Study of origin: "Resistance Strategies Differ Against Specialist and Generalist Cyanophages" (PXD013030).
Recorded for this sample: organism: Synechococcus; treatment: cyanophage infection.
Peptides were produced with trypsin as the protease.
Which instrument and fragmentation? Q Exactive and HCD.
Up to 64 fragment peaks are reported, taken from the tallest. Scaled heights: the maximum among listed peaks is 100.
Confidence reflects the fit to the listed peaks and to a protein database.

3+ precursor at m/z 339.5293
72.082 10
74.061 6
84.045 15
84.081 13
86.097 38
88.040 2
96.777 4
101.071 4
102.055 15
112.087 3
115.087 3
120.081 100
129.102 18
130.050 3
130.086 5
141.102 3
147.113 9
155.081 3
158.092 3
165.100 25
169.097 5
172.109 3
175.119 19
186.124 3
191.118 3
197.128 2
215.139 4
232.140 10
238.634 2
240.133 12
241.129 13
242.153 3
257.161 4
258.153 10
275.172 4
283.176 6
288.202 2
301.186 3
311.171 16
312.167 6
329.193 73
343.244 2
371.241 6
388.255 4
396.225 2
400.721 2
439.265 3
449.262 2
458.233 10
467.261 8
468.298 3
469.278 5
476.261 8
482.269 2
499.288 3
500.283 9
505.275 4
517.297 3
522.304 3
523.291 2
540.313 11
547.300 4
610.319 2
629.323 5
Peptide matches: {"TRLEELQK": "confident, 99%"}
Elemental formula: C43H77N13O15
Monoisotopic mass: 1015.5662 Da
Mass error: -0.1 ppm
Matched intensity: 33%
Fragment assignments:
72.082 10 none
74.061 6 y1²⁺
84.045 15 Imm-E-H2O
84.081 13 Imm-K-NH3
86.097 38 Imm-L/I
88.040 2 none
96.777 4 none
101.071 4 Imm-Q
102.055 15 Imm-E
112.087 3 Imm-R-NH3
115.087 3 none
120.081 100 none
129.102 18 y1-H2O
130.050 3 none
130.086 5 y1-NH3
141.102 3 none
147.113 9 y1
155.081 3 none
158.092 3 none
165.100 25 none
169.097 5 none
172.109 3 none
175.119 19 none
186.124 3 b3²⁺
191.118 3 none
197.128 2 none
215.139 4 none
232.140 10 none
238.634 2 none
240.133 12 none
241.129 13 b2-NH3
242.153 3 none
257.161 4 y2-H2O
258.153 10 b2
275.172 4 y2
283.176 6 none
288.202 2 none
301.186 3 none
311.171 16 none
312.167 6 none
329.193 73 none
343.244 2 a3
371.241 6 b3
388.255 4 y3
396.225 2 none
400.721 2 none
439.265 3 none
449.262 2 y7-H2O²⁺
458.233 10 none
467.261 8 none
468.298 3 none
469.278 5 none
476.261 8 none
482.269 2 b4-H2O
499.288 3 y4-H2O
500.283 9 b4
505.275 4 none
517.297 3 y4
522.304 3 none
523.291 2 none
540.313 11 none
547.300 4 none
610.319 2 none
629.323 5 b5